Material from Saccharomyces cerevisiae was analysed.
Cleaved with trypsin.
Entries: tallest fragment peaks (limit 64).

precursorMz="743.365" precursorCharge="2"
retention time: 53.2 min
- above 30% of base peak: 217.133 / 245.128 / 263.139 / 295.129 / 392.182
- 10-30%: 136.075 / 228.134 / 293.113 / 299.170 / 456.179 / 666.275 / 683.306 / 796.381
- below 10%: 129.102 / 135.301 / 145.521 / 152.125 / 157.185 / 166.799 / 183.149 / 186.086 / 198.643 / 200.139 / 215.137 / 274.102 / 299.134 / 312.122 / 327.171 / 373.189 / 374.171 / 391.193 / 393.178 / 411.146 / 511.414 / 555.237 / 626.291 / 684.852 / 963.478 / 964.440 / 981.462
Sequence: QVYYELGQIPFE
Probability correct: 0.99
Modified residues: none; Chemical formula: C71H100N14O21; Theoretical neutral mass: 1484.7187 Da; Intensity explained: 77%; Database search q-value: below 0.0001; From protein: DNA repair/transcription protein MET18/MMS19 (MET18, P40469); Protein's organism: Saccharomyces cerevisiae
Peak labels: 295.129 = y2, 392.182 = y3, 228.134 = b2, 391.193 = b3, 683.306 = b5, 796.381 = b6, 981.462 = b8, 373.189 = b3-H2O, 374.171 = b3-NH3, 666.275 = b5-NH3, 964.440 = b8-NH3, 200.139 = a2, 186.086 = internal-GQ, 217.133 = internal-PF-CO, 245.128 = internal-PF, 263.139 = internal-VY, 293.113 = internal-YE, 299.170 = internal-LGQ, 456.179 = internal-YYE, 136.075 = imm Y